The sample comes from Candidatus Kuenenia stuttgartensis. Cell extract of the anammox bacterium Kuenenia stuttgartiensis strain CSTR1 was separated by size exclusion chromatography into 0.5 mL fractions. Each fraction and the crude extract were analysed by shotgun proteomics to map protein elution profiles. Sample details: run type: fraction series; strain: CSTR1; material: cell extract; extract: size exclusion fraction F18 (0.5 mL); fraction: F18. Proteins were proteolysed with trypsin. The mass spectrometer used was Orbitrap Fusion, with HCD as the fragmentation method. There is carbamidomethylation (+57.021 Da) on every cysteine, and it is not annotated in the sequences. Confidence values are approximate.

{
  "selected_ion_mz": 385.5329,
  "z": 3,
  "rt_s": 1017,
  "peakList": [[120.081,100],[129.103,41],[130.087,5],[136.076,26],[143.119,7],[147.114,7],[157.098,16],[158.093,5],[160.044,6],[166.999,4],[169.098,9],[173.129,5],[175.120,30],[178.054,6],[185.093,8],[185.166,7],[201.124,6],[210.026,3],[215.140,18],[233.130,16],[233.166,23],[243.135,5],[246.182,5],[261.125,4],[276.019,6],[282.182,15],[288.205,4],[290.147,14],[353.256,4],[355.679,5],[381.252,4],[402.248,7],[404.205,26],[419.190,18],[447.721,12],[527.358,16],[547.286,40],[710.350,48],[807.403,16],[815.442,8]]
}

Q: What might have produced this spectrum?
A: FISPYKEDR 99%

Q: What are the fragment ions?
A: 120.08 is imm F, 710.35 is y5, 547.29 is y4, 175.12 is y1, 404.21 is y6 2+, 136.08 is imm Y, 233.17 is a2, 419.19 is y3, 157.10 is internal SP-CO, 233.13 is internal PY-CO, 807.40 is y6, 290.15 is y2, 447.72 is y7 2+, 185.09 is internal SP, 201.12 is internal IS, 355.68 is y5 2+, 173.13 is internal IS-CO, 158.09 is y1-NH3, 261.13 is internal PY

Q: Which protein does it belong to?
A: Adenylyl-sulfate kinase (cysC, Q1PYG3, Kuenenia stuttgartiensis), residues 108 to 116.